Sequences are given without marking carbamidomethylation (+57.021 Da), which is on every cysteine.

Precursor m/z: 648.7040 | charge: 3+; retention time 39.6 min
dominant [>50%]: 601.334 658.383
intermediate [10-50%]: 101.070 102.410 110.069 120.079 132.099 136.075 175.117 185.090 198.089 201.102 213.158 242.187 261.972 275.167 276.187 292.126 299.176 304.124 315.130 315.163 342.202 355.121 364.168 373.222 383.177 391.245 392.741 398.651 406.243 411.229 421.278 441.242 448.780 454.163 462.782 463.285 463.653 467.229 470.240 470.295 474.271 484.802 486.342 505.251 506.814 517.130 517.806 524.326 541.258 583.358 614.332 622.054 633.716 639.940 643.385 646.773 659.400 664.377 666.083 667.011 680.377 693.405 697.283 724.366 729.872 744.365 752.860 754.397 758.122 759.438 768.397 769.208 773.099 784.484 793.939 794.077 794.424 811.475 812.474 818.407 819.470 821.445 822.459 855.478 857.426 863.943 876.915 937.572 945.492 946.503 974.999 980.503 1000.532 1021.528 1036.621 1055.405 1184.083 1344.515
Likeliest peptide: LKEMVPIIAQYGDVLVR [secure]
Formula: C89H150N22O24S; Precursor error: -0.6 ppm; Share of listed intensity explained: 25%; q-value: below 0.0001; Observed mass: 1943.090 Da; Residues whose order the peaks leave open: L1-K2, E3-V5, P6-I7, A9-Q10, G12-D13, V14-V16
Annotated peaks: 101.070 [imm(Q)] | 136.075 [imm(Y)] | 175.117 [y(1)+] | 242.187 [b(2)+] | 406.243 [b(7)++] | 411.229 [y(7)++] | 462.782 [b(8)++] | 486.342 [y(4)+] | 583.358 [y(5)-H2O+] | 601.334 [b(5)+] | 658.383 [y(6)+] | 680.377 [b(6)-H2O+] | 811.475 [b(7)+] | 821.445 [y(7)+]

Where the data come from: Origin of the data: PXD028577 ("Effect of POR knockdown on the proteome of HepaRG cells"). The biological material was derived from Homo sapiens. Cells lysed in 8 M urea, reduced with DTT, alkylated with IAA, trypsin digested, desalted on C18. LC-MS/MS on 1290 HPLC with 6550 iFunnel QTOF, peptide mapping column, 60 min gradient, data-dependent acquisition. Experimental condition: strain: HepaRG; material: differentiated HepaRG cells; genotype: vector control. Enzymatic digestion was performed using trypsin. Mass spectrometer: 6550 iFunnel Q-TOF LC/MS.